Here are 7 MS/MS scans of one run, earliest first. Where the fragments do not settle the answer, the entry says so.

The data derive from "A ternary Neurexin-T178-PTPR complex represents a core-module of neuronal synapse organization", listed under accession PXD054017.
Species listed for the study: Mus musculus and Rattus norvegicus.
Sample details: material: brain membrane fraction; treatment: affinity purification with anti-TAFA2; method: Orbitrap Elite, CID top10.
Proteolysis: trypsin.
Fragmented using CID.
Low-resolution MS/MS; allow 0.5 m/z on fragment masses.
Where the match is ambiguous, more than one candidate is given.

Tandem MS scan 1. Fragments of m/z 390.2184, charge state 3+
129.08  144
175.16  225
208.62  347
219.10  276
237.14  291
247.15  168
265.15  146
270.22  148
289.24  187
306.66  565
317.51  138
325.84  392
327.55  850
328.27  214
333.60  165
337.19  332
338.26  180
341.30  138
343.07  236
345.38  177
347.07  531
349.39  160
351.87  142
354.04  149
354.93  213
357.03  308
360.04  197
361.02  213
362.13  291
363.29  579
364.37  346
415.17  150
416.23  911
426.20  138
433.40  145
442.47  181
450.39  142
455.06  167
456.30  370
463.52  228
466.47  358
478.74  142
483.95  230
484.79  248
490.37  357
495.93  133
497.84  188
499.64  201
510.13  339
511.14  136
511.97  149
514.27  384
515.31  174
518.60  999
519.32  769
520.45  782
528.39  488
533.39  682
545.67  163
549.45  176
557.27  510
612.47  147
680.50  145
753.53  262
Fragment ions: y1 = 175.16, y4 = 416.23, y6 = 612.47, y6 2+ = 306.66, y7 2+ = 363.29, b3 = 343.07, b5 = 557.27, b6 2+ = 327.55, b7 = 753.53, a1 = 129.08, b4-H2O or b8 2+ = 426.20, b10 2+ or y10-H2O 2+ = 497.84
Assignment: RGETLPVPGSR
Conf.: probable, 95%

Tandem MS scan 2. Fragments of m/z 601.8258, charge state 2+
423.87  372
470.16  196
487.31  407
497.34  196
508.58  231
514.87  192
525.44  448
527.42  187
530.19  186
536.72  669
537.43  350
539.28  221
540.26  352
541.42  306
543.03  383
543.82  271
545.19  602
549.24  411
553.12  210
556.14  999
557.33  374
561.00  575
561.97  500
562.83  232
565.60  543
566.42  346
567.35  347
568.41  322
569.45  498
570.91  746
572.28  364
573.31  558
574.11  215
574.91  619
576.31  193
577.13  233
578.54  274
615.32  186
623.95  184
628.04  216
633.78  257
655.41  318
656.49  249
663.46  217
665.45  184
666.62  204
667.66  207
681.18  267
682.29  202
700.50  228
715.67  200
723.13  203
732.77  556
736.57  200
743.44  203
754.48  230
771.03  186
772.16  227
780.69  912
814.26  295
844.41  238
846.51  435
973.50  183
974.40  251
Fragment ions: none made
Assignment: no peptide assigned

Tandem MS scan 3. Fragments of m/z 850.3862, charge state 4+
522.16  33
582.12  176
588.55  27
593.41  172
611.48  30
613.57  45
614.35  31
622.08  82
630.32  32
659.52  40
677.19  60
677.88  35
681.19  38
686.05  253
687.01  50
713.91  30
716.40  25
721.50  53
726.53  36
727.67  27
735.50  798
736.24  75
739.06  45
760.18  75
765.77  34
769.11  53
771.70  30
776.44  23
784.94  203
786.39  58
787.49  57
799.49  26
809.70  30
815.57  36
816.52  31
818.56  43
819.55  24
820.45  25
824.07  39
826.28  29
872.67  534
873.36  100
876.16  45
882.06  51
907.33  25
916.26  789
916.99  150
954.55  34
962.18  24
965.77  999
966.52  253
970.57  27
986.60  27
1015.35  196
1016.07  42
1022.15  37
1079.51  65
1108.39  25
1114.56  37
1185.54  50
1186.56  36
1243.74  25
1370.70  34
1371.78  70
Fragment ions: y16 2+ = 872.67, y16 3+ = 582.12, y17 2+ = 916.26, y18 2+ = 965.77, b10 = 1114.56, b11 = 1185.54, b11 2+ = 593.41, b12 2+ = 622.08, b13 = 1370.70, b13 2+ = 686.05, b14 2+ = 735.50, b15 2+ = 784.94, b5-NH3 = 522.16, y19 2+ or y9-NH3 = 1015.35, b11 13C = 1186.56
Assignment: [Gln->pyro-Glu]-QSEPNSMDKNAGQVVSPQSAPAC[Carbamidomethyl]AENKNDVSR
Conf.: probable, 90%

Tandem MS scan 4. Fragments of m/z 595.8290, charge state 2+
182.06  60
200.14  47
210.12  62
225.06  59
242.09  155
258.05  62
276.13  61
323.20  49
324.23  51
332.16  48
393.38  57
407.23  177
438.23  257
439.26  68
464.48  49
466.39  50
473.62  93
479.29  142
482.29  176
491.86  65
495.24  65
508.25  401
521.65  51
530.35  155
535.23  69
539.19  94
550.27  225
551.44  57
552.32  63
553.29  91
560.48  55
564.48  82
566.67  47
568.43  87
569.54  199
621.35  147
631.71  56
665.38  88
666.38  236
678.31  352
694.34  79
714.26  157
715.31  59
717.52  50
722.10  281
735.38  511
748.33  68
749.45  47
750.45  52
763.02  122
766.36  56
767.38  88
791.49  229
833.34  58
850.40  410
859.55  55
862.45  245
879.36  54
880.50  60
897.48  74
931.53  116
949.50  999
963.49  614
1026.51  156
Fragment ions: y3 = 332.16, y4 = 479.29, y5 = 550.27, y6 = 678.31, y7 = 791.49, y8 = 862.45, y9 = 949.50, y10 2+ = 539.19, b2 = 242.09, b8 = 859.55, y2-H2O = 200.14, y9-H2O = 931.53, y10-H2O 2+ = 530.35, b2-NH3 = 225.06, b5-H2O = 495.24, b7-H2O = 694.34, b10-H2O = 1026.51, y5 13C = 551.44
Assignment: IQSALQAFNAK
Conf.: confident, 99%

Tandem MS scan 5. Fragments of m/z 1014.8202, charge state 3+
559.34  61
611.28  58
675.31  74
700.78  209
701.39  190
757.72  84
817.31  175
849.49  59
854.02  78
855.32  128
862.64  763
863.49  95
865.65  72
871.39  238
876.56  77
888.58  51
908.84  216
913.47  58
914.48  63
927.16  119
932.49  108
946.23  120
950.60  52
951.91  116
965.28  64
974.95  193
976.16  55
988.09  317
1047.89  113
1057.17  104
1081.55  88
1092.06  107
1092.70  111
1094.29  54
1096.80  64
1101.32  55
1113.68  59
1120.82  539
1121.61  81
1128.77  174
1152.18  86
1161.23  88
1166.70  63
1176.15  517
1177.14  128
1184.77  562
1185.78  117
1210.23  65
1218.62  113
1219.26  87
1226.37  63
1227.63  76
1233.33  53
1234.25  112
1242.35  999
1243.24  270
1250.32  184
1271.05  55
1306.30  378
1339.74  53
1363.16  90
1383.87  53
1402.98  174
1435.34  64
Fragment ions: y5 = 559.34, y7 = 817.31, y8 = 932.49, y13 2+ = 757.72, y15 2+ = 862.64, y16 2+ = 927.16, y19 2+ = 1092.06, y20 2+ = 1120.82, y21 2+ = 1184.77, y22 2+ = 1242.35, y23 2+ = 1306.30, y23 3+ = 871.39, y24 2+ = 1363.16, y25 3+ = 951.91, b5 = 675.31, b19 2+ = 1113.68, b8-H2O = 913.47
Assignment: [Acetyl]-M[Oxidation]EIKDQGAQMEPLLPTRNDEEAVVDR
Conf.: probable, 90%

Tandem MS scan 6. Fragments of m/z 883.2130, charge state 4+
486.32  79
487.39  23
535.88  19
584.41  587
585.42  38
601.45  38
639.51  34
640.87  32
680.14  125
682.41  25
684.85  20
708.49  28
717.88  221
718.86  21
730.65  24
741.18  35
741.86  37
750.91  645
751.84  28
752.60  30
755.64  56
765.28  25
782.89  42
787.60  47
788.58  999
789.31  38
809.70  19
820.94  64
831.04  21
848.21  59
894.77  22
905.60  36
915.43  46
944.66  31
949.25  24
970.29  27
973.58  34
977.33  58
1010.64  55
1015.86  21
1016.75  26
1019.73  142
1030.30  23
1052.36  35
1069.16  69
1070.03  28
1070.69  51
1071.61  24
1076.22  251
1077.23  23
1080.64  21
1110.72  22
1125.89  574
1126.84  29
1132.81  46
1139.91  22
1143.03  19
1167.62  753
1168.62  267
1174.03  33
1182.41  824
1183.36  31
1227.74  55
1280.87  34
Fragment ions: y4 = 486.32, y5 = 601.45, y6 = 787.60, y8 = 973.58, y9 = 1070.69, y10 = 1167.62, y11 = 1280.87, b16 2+ = 905.60, b18 2+ = 1019.73, b18 3+ = 680.14, b19 2+ = 1076.22, b20 2+ = 1125.89, b20 3+ = 750.91, b21 2+ = 1182.41, b21 3+ = 788.58, y10 2+ or y5-NH3 = 584.41, b13 2+ or b19 3+ = 717.88, y9 13C = 1071.61, y10 13C = 1168.62
Assignment: AKDRHDLIAGIDEFLDEVIVLPPGEWDPTIR
Conf.: confident, 99%

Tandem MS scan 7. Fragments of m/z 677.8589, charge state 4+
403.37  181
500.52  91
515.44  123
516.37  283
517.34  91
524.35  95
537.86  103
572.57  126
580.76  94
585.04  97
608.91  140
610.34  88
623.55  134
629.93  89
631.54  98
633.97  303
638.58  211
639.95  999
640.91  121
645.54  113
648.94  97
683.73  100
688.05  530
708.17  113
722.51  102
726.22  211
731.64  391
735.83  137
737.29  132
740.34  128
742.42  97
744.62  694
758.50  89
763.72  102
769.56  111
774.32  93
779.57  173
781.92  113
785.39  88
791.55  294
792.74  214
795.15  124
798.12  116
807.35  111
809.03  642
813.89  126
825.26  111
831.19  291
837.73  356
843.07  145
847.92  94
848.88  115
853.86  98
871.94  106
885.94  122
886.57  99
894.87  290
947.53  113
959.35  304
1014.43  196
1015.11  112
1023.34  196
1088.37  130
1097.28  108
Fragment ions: none made
Assignment: none found